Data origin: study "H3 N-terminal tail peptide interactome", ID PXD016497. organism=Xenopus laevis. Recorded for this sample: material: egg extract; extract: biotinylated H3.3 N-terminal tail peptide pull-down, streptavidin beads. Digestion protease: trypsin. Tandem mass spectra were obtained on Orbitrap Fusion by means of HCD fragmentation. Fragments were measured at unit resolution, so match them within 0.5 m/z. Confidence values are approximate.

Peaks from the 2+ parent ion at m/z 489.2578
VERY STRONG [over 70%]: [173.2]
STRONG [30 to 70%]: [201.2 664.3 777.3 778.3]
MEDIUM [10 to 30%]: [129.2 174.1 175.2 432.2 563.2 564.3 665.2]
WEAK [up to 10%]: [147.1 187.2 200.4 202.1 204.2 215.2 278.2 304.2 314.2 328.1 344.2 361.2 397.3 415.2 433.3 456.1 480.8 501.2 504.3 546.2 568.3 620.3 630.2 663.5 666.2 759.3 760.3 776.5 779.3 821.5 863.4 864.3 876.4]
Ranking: {"TVITMAADR": "secure, 99%"}
PTMs: none; Elemental formula: C40H72N12O14S; Backbone bonds with an ion: 7 of 8; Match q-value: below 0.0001; Measured neutral mass: 976.501 Da; Stretches of unproven order: A7-D8
Peak annotations: {"a2": 173.2, "y1": 175.2, "b2": 201.2, "b3": 314.2, "y3-17": 344.2, "y3": 361.2, "b4-18": 397.3, "b4": 415.2, "y4": 432.2, "y4 isotope": 433.3, "y5": 563.2, "y5 isotope": 564.3, "y6": 664.3, "y6 isotope": 665.2, "y7-18": 759.3, "y7-17": 760.3, "y7": 777.3, "y8": 876.4}